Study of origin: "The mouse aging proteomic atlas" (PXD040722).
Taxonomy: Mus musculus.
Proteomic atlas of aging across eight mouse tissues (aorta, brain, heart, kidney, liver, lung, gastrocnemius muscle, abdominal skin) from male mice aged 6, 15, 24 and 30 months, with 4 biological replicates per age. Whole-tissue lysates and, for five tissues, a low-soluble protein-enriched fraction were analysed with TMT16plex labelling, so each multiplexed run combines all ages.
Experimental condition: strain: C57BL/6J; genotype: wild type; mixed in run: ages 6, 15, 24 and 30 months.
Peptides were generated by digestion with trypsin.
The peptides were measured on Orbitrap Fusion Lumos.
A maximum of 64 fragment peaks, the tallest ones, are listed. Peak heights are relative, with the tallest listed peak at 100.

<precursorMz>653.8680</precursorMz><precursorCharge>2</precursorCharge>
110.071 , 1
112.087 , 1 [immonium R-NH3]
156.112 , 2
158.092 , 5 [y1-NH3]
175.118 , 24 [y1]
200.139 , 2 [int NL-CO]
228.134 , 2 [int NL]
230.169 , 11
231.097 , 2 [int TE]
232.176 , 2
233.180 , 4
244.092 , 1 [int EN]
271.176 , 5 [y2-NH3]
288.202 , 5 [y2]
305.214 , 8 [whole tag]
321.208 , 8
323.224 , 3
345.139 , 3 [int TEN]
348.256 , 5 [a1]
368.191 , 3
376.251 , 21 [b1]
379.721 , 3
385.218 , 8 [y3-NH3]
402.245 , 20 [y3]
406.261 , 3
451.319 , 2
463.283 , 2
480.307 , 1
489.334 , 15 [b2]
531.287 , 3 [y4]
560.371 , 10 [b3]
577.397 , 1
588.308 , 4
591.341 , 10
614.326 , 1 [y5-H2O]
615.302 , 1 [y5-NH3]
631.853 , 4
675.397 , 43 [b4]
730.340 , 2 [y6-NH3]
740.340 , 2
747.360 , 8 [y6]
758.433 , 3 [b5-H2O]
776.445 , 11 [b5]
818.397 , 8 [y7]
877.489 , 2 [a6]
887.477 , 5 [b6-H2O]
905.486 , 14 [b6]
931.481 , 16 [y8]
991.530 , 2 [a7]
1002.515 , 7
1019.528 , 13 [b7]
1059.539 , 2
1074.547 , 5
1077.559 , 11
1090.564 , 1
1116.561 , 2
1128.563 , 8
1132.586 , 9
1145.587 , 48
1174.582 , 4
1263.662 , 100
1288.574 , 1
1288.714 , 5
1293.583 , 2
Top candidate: [TMTpro]-ALADTENLR
Confidence: 99%
PTMs: a TMTpro tag on the N-terminus
Calculated monoisotopic mass: 1305.7213 Da
Precursor error: +0.1 ppm
Explained intensity: 50%
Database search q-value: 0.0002
Protein: GrpE protein homolog 1, mitochondrial (Grpel1, Q99LP6)
Precursor neutral mass: 1305.721 Da
Stretches of unproven order: none